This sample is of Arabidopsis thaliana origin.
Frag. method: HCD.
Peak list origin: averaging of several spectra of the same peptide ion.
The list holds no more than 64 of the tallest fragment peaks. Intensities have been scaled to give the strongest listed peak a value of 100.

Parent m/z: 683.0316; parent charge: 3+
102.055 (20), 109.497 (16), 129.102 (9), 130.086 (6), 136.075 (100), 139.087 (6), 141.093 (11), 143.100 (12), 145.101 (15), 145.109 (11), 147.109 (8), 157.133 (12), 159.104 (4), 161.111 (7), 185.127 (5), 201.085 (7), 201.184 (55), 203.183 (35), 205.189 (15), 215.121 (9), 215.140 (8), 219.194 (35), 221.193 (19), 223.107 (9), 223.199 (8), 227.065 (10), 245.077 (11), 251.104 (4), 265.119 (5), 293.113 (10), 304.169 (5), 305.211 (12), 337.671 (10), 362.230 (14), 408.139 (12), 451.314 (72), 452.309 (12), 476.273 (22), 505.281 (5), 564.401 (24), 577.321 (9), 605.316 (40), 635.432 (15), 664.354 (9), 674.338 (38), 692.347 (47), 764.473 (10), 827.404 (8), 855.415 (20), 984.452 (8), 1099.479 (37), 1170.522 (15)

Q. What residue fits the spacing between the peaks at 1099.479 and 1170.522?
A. The gap equals 71.043 and corresponds to alanine (A), which has a residue mass of 71.037.

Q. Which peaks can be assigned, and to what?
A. imm(Y) at 136.075; y1 at 451.314; b4 at 692.347; b3 at 605.316; b4-18 at 674.338; b7 at 1099.479; y2 at 564.401; b2 at 476.273; imm(E) at 102.055; b5 at 855.415; y3 at 635.432; b8 at 1170.522; b1 at 362.230; whole tag at 305.211; internal-AI-28 at 157.133; y1 13C at 452.309; internal-YED at 408.139; internal-ED at 245.077; internal-YE at 293.113; y4 at 764.473; internal-ED-18 at 227.065; internal-SY-28 at 223.107; a3 at 577.321; a4 at 664.354; a5 at 827.404; b6 at 984.452; internal-EA at 201.085; internal-YE-28 at 265.119; internal-AI at 185.127; internal-SY at 251.104

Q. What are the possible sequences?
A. {"(itraq8)-GNESYEDAIEALK(itraq8)": "very high"}